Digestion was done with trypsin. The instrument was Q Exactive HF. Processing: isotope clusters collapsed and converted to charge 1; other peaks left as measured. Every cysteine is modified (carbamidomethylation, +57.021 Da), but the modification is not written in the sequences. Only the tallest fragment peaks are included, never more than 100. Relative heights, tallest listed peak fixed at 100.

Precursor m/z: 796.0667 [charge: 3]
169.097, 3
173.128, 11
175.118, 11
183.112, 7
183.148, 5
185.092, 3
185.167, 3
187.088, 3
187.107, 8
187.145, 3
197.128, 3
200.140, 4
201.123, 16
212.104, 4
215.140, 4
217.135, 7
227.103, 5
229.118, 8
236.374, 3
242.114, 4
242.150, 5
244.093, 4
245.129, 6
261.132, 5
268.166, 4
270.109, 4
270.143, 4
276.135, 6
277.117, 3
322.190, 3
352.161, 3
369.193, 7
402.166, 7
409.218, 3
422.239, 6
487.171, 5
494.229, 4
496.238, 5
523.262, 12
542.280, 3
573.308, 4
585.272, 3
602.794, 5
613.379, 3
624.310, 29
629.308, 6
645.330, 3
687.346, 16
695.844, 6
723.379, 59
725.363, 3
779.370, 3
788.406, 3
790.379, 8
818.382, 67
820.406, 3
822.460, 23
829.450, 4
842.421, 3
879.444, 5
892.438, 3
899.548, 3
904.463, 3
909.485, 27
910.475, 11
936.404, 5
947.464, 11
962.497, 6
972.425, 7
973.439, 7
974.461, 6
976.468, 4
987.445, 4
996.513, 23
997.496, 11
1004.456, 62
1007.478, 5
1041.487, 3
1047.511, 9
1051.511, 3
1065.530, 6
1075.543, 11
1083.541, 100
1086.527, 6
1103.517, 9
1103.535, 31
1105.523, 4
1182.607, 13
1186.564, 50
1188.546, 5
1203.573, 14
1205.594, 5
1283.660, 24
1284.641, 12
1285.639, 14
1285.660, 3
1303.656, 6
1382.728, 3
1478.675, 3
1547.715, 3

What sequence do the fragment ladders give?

The 3+ precursor ion, m/z 796.0667, has neutral mass 2385.178 Da.

Here is the y series, read from the C-terminus and starting from water plus a proton (19.018):
y1 175.118: +156.100 = R
y2 322.190: +147.072 = F
y3 409.218: +87.028 = S
y4 523.262: +114.044 = N
y5 624.310: +101.048 = T
y6 723.379: +99.069 = V
y7 822.460: +99.081 = V
y8 909.485: +87.025 = S
y9 996.513: +87.028 = S
y10 1083.541: +87.028 = S
y11 1182.607: +99.066 = V
y12 1283.660: +101.053 = T
y13 1382.728: +99.068 = V
Subtract the last y ion from the whole peptide (MH+): 1003.46 = a stretch of undetermined residues

Reading from the N-terminal end, the b series starts at a proton (1.007):
b 573.308: +572.301 = a stretch of undetermined residues
b 687.346: +114.038 = N
b 818.382: +131.036 = M
b 1004.456: +186.074 = W
b 1103.535: +99.079 = V
b 1303.656: +200.121 = possibly L/I + S, or T + V

Reading, N- to C-terminus: [572.301]NMWVTVSSSVVTNSFR (unresolved stretches are given as masses).

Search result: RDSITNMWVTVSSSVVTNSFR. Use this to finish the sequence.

572.301 = RDSIT (calculated 572.292)
Its calculated mass is 2385.175 Da, and the precursor gives 2385.178.

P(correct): 0.99
Identified fragments: [(175.12, "y1+"), (322.19, "y2+"), (409.22, "y3+"), (523.26, "y4+"), (624.31, "y5+"), (723.38, "y6+"), (822.46, "y7+"), (909.49, "y8+"), (996.51, "y9+"), (1083.54, "y10+"), (542.28, "y10++"), (1182.61, "y11+"), (1283.66, "y12+"), (1382.73, "y13+"), (573.31, "b5+"), (687.35, "b6+"), (818.38, "b7+"), (1004.46, "b8+"), (1103.54, "b9+"), (602.79, "b10++"), (1303.66, "b11+"), (695.84, "b12++"), (892.44, "y8-NH3+"), (1065.53, "y10-H2O+"), (987.45, "b8-NH3+"), (494.23, "b8-NH3++"), (1186.56, "b10-H2O+"), (1285.64, "b11-H2O+"), (1547.72, "b14-NH3+"), (976.47, "a8+"), (1075.54, "a9+"), (790.38, "precursor-NH3+++"), (169.10, "internal VS-H2O"), (173.13, "internal SI-CO"), (183.11, "internal SI-H2O"), (187.11, "internal VS"), (187.15, "internal IT-CO"), (197.13, "internal IT-H2O"), (201.12, "internal SI"), (215.14, "internal IT")]